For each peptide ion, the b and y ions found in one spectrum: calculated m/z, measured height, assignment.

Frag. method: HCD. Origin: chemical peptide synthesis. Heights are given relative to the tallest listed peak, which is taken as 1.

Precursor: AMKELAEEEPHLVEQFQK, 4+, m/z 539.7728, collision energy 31
147.113 ... 0.26 (y1)
203.085 ... 0.10 (b2)
275.171 ... 0.09 (y2)
331.180 ... 0.05 (b3)
387.197 ... 0.04 (b7 2+)
422.240 ... 0.15 (y3)
460.222 ... 0.21 (b4)
514.780 ... 0.22 (y8 2+)
550.298 ... 0.17 (y4)
563.306 ... 1.00 (y9 2+)
573.307 ... 0.40 (b5)
627.828 ... 0.05 (y10 2+)
644.344 ... 0.20 (b6)
652.002 ... 0.27 (y16 3+)
679.341 ... 0.26 (y5)
692.349 ... 0.30 (y11 2+)
695.682 ... 0.15 (y17 3+)
739.371 ... 0.08 (b13 2+)
756.870 ... 0.40 (y12 2+)
773.386 ... 0.05 (b7)
778.409 ... 0.34 (y6)
792.389 ... 0.24 (y13 2+)
848.931 ... 0.11 (y14 2+)
891.493 ... 0.30 (y7)
913.452 ... 0.11 (y15 2+)
1028.552 ... 0.08 (y8)
1125.605 ... 0.16 (y9)

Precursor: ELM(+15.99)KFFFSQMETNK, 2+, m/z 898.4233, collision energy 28
261.156 ... 0.27 (y2)
362.203 ... 0.45 (y3)
390.169 ... 0.09 (b3)
491.246 ... 0.27 (y4)
518.264 ... 0.18 (b4)
622.286 ... 0.27 (y5)
665.333 ... 0.36 (b5)
750.345 ... 0.18 (y6)
777.360 ... 0.45 (y12 2+)
833.902 ... 0.18 (y13 2+)
837.377 ... 0.45 (y7)
959.470 ... 0.18 (b7)
984.445 ... 0.55 (y8)
1131.514 ... 0.91 (y9)
1278.582 ... 1.00 (y10)

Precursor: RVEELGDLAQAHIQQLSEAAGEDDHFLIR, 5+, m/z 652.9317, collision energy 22
175.119 ... 0.02 (y1)
314.177 ... 0.05 (b5 2+)
342.687 ... 0.03 (b6 2+)
385.219 ... 0.03 (b3)
400.201 ... 0.06 (b7 2+)
415.207 ... 0.02 (y11 3+)
456.743 ... 0.12 (b8 2+)
487.232 ... 0.05 (y13 3+)
492.261 ... 0.10 (b9 2+)
514.262 ... 0.19 (b4)
520.943 ... 0.03 (b14 3+)
522.759 ... 0.03 (y8 2+)
551.270 ... 0.37 (y9 2+)
556.291 ... 0.03 (b10 2+)
563.629 ... 0.23 (b15 3+)
567.613 ... 0.03 (y15 3+)
586.788 ... 0.38 (y10 2+)
601.323 ... 0.10 (b16 3+)
622.307 ... 0.60 (y11 2+)
627.346 ... 0.14 (b5)
630.334 ... 0.19 (b17 3+)
684.367 ... 0.09 (b6)
686.828 ... 0.45 (y12 2+)
693.680 ... 0.04 (y18 3+)
697.027 ... 0.03 (b19 3+)
716.881 ... 0.04 (b13 2+)
717.359 ... 0.17 (y19 3+)
730.344 ... 1.00 (y13 2+)
760.045 ... 0.25 (y20 3+)
780.910 ... 0.33 (b14 2+)
783.724 ... 0.62 (y21 3+)
786.886 ... 0.11 (y14 2+)
799.394 ... 0.49 (b7)
821.419 ... 0.15 (y22 3+)
844.939 ... 0.76 (b15 2+)
850.916 ... 0.03 (y15 2+)
859.761 ... 0.06 (y23 3+)
878.768 ... 0.12 (y24 3+)
901.481 ... 0.24 (b16 2+)
912.479 ... 0.10 (b8)
915.468 ... 0.04 (y7)
944.997 ... 0.07 (b17 2+)
983.516 ... 0.03 (b9)
1009.519 ... 0.06 (b18 2+)
1101.532 ... 0.03 (y9)

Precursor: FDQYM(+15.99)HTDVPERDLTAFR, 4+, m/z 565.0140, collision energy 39
175.119 ... 0.36 (y1)
263.103 ... 0.08 (b2)
322.187 ... 0.03 (y2)
368.865 ... 0.02 (y9 3+)
393.224 ... 0.05 (y3)
439.746 ... 0.10 (y7 2+)
494.272 ... 0.05 (y4)
519.599 ... 0.11 (y13 3+)
552.793 ... 0.31 (y9 2+)
602.328 ... 1.00 (y10 2+)
607.356 ... 0.16 (y5)
622.965 ... 0.02 (y15 3+)
659.841 ... 0.25 (y11 2+)
703.993 ... 0.02 (y17 3+)
710.365 ... 0.41 (y12 2+)
722.383 ... 0.10 (y6)
778.894 ... 0.43 (y13 2+)
852.412 ... 0.05 (y14 2+)
933.944 ... 0.02 (y15 2+)

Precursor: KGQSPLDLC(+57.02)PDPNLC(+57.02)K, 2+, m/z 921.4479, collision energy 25
307.143 ... 0.29 (y2)
631.323 ... 1.00 (y5)
726.378 ... 0.29 (b7)
999.493 ... 0.29 (b9)
1211.573 ... 1.00 (b11)
1441.681 ... 0.14 (y12)

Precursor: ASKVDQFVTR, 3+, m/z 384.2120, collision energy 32
159.076 ... 0.07 (b2)
175.119 ... 0.42 (y1)
188.121 ... 0.02 (y3 2+)
261.655 ... 0.01 (y4 2+)
276.167 ... 0.76 (y2)
287.171 ... 0.06 (b3)
375.235 ... 1.00 (y3)
386.240 ... 0.13 (b4)
496.780 ... 0.05 (y8 2+)
501.267 ... 0.14 (b5)
522.303 ... 0.54 (y4)
540.296 ... 0.03 (y9 2+)
629.325 ... 0.11 (b6)
650.362 ... 0.16 (y5)
765.389 ... 0.23 (y6)
776.394 ... 0.02 (b7)
864.457 ... 0.25 (y7)

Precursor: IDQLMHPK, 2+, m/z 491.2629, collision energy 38
147.113 ... 0.13 (y1)
229.118 ... 0.25 (b2)
244.166 ... 1.00 (y2)
357.177 ... 0.58 (b3)
381.224 ... 0.41 (y3)
470.261 ... 0.04 (b4)
512.265 ... 0.24 (y4)
625.349 ... 0.18 (y5)
753.408 ... 0.20 (y6)
868.435 ... 0.53 (y7)

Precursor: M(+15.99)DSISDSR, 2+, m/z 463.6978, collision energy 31
175.119 ... 0.08 (y1)
262.151 ... 0.89 (y2)
263.070 ... 0.29 (b2)
350.102 ... 0.09 (b3)
377.178 ... 0.08 (y3)
464.210 ... 1.00 (y4)
577.294 ... 0.24 (y5)
664.326 ... 0.36 (y6)
779.353 ... 0.17 (y7)

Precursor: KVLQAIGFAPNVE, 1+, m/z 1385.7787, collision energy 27
458.225 ... 0.16 (y4)
469.313 ... 0.02 (b4)
529.262 ... 0.05 (y5)
540.350 ... 0.09 (b5)
653.434 ... 0.32 (b6)
710.456 ... 0.09 (b7)
733.352 ... 0.01 (y7)
846.436 ... 0.04 (y8)
857.524 ... 0.37 (b8)
917.473 ... 0.03 (y9)
928.561 ... 1.00 (b9)
1025.614 ... 0.03 (b10)
1045.531 ... 0.02 (y10)
1139.657 ... 0.04 (b11)
1158.615 ... 0.02 (y11)
1238.726 ... 0.17 (b12)

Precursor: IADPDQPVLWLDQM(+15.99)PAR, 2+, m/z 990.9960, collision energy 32
175.119 ... 0.16 (y1)
185.128 ... 0.14 (b2)
246.156 ... 0.02 (y2)
300.155 ... 0.34 (b3)
343.209 ... 0.45 (y3)
397.208 ... 0.06 (b4)
490.244 ... 0.13 (y4)
512.235 ... 0.13 (b5)
516.750 ... 0.01 (y8 2+)
573.292 ... 0.02 (y9 2+)
618.303 ... 0.38 (y5)
640.294 ... 0.58 (b6)
671.353 ... 0.09 (y11 2+)
733.330 ... 0.34 (y6)
737.346 ... 0.05 (b7)
836.415 ... 0.17 (b8)
841.422 ... 0.13 (y14 2+)
846.414 ... 0.56 (y7)
949.499 ... 0.09 (b9)
1032.493 ... 0.73 (y8)
1135.578 ... 0.03 (b10)
1145.577 ... 0.43 (y9)
1244.646 ... 0.13 (y10)
1341.698 ... 1.00 (y11)
1469.757 ... 0.03 (y12)
1584.784 ... 0.03 (y13)
1681.837 ... 0.02 (y14)

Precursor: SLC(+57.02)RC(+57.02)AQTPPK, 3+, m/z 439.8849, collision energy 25
201.123 ... 0.10 (b2)
244.166 ... 0.04 (y2)
341.218 ... 0.18 (y3)
374.665 ... 0.02 (b6 2+)
438.694 ... 0.02 (b7 2+)
442.266 ... 0.08 (y4)
479.250 ... 0.06 (y8 2+)
489.218 ... 0.02 (b8 2+)
537.745 ... 0.01 (b9 2+)
559.266 ... 1.00 (y9 2+)
570.325 ... 0.02 (y5)
615.808 ... 0.06 (y10 2+)
677.286 ... 0.01 (b5)
748.323 ... 0.02 (b6)

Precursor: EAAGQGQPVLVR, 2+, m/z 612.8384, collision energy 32
175.119 ... 0.15 (y1)
201.087 ... 0.14 (b2)
272.124 ... 0.04 (b3)
274.187 ... 0.10 (y2)
329.146 ... 0.03 (b4)
387.271 ... 0.13 (y3)
457.204 ... 0.03 (b5)
486.340 ... 0.03 (y4)
514.226 ... 0.01 (b6)
583.393 ... 1.00 (y5)
642.284 ... 0.01 (b7)
711.451 ... 0.11 (y6)
768.473 ... 0.73 (y7)
896.531 ... 0.11 (y8)
953.553 ... 0.30 (y9)
1024.590 ... 0.15 (y10)